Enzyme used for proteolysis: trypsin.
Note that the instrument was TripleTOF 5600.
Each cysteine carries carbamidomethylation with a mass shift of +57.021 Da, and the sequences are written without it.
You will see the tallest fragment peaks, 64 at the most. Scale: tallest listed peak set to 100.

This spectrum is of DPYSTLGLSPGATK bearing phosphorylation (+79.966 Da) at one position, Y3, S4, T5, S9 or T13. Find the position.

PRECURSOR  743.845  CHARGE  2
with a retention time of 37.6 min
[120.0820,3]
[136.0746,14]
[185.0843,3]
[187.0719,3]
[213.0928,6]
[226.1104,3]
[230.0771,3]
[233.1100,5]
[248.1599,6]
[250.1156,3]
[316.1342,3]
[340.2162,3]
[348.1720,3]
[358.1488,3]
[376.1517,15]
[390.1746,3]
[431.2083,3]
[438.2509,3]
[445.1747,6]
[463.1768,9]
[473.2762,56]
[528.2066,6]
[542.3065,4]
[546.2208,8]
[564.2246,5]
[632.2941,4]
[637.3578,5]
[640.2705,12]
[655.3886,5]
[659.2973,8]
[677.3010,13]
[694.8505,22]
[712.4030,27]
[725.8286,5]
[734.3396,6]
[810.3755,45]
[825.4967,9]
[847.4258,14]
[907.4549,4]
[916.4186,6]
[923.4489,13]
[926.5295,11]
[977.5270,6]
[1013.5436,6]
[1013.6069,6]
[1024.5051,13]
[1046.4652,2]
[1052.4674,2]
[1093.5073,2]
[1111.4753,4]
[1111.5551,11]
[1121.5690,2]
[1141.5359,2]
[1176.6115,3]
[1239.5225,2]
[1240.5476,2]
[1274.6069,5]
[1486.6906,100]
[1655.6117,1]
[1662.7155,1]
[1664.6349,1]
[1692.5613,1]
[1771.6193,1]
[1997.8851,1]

The ions y8 at 810.3755, b8 at 847.4258 and y9 at 923.4489 fit S9 and not T5. y2 at 248.1599, y5 at 473.2762 and b10 at 1111.4753 can be explained by S9 but not by T13. Supporting ion data: y8 at 810.3755, b8 at 847.4258 and y9 at 923.4489. Fit: S9, not S4. The site is S9: DPYSTLGLS[+79.9663]PGATK.

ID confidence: almost certain
Fragment matches: {"immonium Y": 136.0746, "y2": 248.1599, "b3": 376.1517, "b4-H2O": 445.1747, "b4": 463.1768, "y5": 473.2762, "b5-H2O": 546.2208, "b5": 564.2246, "y6": 640.2705, "y7-H3PO4": 655.3886, "b6-H2O": 659.2973, "b6": 677.3010, "prec-H3PO4(2+)": 694.8505, "y8-H3PO4": 712.4030, "b7": 734.3396, "y8": 810.3755, "y9-H3PO4": 825.4967, "b8": 847.4258, "y9": 923.4489, "y10-H3PO4": 926.5295, "y11-H3PO4": 1013.5436, "y10": 1024.5051, "y11-H2O": 1093.5073, "b10": 1111.4753, "y11": 1111.5551, "b12-H3PO4": 1141.5359, "y12-H3PO4": 1176.6115, "b12": 1239.5225, "y12": 1274.6069, "prec": 1486.6906}